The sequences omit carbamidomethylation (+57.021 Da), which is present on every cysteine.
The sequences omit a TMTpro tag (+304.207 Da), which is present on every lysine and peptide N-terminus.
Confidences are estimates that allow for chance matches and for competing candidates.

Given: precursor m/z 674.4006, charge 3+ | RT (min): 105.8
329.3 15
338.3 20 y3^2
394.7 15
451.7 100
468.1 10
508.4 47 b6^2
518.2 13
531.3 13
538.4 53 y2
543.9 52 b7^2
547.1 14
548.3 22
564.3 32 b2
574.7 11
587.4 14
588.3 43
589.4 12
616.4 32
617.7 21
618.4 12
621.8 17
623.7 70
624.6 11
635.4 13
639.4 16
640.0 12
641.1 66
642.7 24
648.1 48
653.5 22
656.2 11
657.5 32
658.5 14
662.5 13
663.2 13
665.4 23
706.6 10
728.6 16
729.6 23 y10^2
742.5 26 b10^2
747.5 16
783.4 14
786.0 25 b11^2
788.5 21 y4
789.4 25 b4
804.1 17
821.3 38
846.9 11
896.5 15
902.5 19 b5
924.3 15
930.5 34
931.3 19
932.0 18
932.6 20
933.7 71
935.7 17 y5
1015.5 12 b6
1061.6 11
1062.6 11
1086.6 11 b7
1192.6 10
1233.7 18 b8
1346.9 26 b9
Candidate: CVPQIIAFLHSK, 0.99
Matched intensity: 28%
Cleavages seen: 9 of 11
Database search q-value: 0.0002
From protein: E3 UFM1-protein ligase 1 (Ufl1, Q8CCJ3)

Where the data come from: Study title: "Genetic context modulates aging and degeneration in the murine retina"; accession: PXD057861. The sample derives from Mus musculus. Experimental condition: material: retina; mixed conditions: nine mouse strains at 4, 12 and 18 months, both sexes, plus pooled carrier channel. Protease for the digest: trypsin. Acquisition: CID on Orbitrap Eclipse. Fragment m/z values are accurate only to about 0.5.